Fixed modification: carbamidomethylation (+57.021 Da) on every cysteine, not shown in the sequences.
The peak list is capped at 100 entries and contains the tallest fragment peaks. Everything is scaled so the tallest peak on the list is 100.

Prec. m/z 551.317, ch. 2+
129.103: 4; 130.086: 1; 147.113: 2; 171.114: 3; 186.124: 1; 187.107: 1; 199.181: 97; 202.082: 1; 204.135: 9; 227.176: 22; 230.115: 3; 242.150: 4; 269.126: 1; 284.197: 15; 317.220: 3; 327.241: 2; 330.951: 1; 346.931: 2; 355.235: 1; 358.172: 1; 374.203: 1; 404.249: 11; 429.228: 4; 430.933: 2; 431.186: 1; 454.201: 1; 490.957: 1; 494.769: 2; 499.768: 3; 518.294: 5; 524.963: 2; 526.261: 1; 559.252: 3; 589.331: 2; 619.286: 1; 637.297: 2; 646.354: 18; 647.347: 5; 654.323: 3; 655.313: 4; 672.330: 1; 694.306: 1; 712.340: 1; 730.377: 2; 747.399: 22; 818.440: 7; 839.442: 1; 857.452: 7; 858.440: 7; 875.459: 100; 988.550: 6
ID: LIGATGANSLGK (almost certain)
Formula: C47H84N14O16; Monoisotopic mass: 1100.6190 Da; Matched intensity: 90%; Protein: Myocyte-specific enhancer factor 2A (MEF2A, Q02078); Taxon: Homo sapiens; Order not shown by the fragments: none
Fragment annotation: 129.10 y1-H2O, 130.09 y1-NH3, 147.11 y1, 171.11 internal IG, 186.12 y2-H2O, 187.11 y2-NH3, 199.18 a2, 202.08 internal NS, 204.14 y2, 227.18 b2, 230.12 internal GAT, 242.15 internal IGA, 284.20 b3, 317.22 y3, 327.24 a4, 355.24 b4, 374.20 y8(2+), 404.25 y4, 429.23 y10-H2O(2+), 494.77 y11(2+), 518.29 y5, 589.33 y6, 646.35 y7, 730.38 y8-NH3, 747.40 y8, 818.44 y9, 857.45 y10-H2O, 858.44 y10-NH3, 875.46 y10, 988.55 y11

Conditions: Derived from Homo sapiens. Ions fragmented via HCD.